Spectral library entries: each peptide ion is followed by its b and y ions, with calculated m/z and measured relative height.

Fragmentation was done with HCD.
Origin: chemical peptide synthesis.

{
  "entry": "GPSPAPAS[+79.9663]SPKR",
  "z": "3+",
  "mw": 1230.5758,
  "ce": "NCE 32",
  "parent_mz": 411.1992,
  "ms2": [[155.081, 1.000, "b2"], [175.119, 0.270, "y1"], [200.637, 0.040, "y3^2+"], [242.114, 0.500, "b3"], [244.153, 0.020, "y4^2+"], [303.214, 0.030, "y2"], [400.267, 0.190, "y3"], [410.203, 0.060, "b5"], [411.697, 0.530, "y7^2+"], [487.299, 0.100, "y4"], [495.742, 0.100, "y9^2+"], [654.297, 0.030, "y5"], [822.387, 0.150, "y7"], [893.424, 0.030, "y8"]]
}

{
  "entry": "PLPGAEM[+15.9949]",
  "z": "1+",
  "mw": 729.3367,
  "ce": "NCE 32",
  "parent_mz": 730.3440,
  "ms2": [[166.053, 0.070, "y1"], [211.144, 0.050, "b2"], [295.096, 0.050, "y2"], [366.133, 0.030, "y3"], [423.154, 0.040, "y4"], [520.207, 1.000, "y5"], [633.291, 0.050, "y6"]]
}

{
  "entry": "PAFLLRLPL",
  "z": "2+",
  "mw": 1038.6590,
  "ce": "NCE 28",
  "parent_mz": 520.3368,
  "ms2": [[169.097, 0.670, "b2"], [229.155, 0.290, "y2"], [316.166, 0.330, "b3"], [342.239, 0.040, "y3"], [349.721, 0.040, "b6^2+"], [406.263, 0.080, "b7^2+"], [429.250, 0.110, "b4"], [436.292, 0.030, "y7^2+"], [454.789, 0.040, "b8^2+"], [498.340, 0.160, "y4"], [542.334, 0.030, "b5"], [611.424, 0.490, "y5"], [698.435, 0.100, "b6"], [724.508, 0.440, "y6"], [811.519, 0.220, "b7"], [871.576, 1.000, "y7"], [942.614, 0.490, "y8"]]
}

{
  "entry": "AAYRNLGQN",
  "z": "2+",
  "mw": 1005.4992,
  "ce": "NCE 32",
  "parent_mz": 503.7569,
  "ms2": [[133.061, 0.790, "y1"], [143.081, 0.220, "b2"], [261.119, 0.100, "y2"], [318.141, 0.050, "y3"], [462.246, 0.160, "b4"], [576.289, 0.360, "b5"], [689.373, 0.530, "b6"], [701.369, 0.140, "y6"], [746.394, 1.000, "b7"], [864.432, 0.360, "y7"], [874.453, 0.770, "b8"]]
}

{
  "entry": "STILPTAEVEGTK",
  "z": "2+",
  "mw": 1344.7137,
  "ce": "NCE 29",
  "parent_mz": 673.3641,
  "ms2": [[189.087, 0.070, "b2"], [302.171, 0.300, "b3"], [305.182, 0.020, "y3"], [415.255, 0.080, "b4"], [434.225, 0.020, "y4"], [466.240, 0.220, "y9^2+"], [522.782, 0.070, "y10^2+"], [533.293, 0.020, "y5"], [662.336, 0.020, "y6"], [733.373, 0.030, "y7"], [834.420, 0.050, "y8"], [931.473, 1.000, "y9"], [1044.557, 0.130, "y10"], [1157.641, 0.030, "y11"]]
}

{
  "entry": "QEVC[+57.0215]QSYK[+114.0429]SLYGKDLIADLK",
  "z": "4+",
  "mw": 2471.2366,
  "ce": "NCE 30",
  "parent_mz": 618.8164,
  "ms2": [[147.113, 0.300, "y1"], [258.108, 0.100, "b2"], [260.197, 1.000, "y2"], [357.177, 0.110, "b3"], [375.224, 0.070, "y3"], [446.261, 0.240, "y4"], [458.279, 0.030, "y8^2+"], [486.790, 0.150, "y9^2+"], [517.208, 0.070, "b4"], [526.635, 0.090, "y13^3+"], [559.345, 0.240, "y5"], [568.322, 0.430, "y10^2+"], [580.989, 0.140, "y14^3+"], [610.000, 0.090, "y15^3+"], [624.864, 0.130, "y11^2+"], [645.266, 0.030, "b5"], [668.380, 0.590, "y12^2+"], [672.429, 0.160, "y6"], [700.014, 0.100, "b17^3+"], [706.030, 0.260, "y17^3+"], [739.052, 0.120, "y18^3+"], [776.051, 0.040, "b19^3+"], [787.456, 0.330, "y7"], [789.448, 0.450, "y13^2+"], [870.980, 0.280, "y14^2+"], [914.496, 0.350, "y15^2+"], [972.572, 0.170, "y9"], [978.525, 0.120, "y16^2+"], [1058.541, 0.060, "y17^2+"], [1135.636, 0.100, "y10"]]
}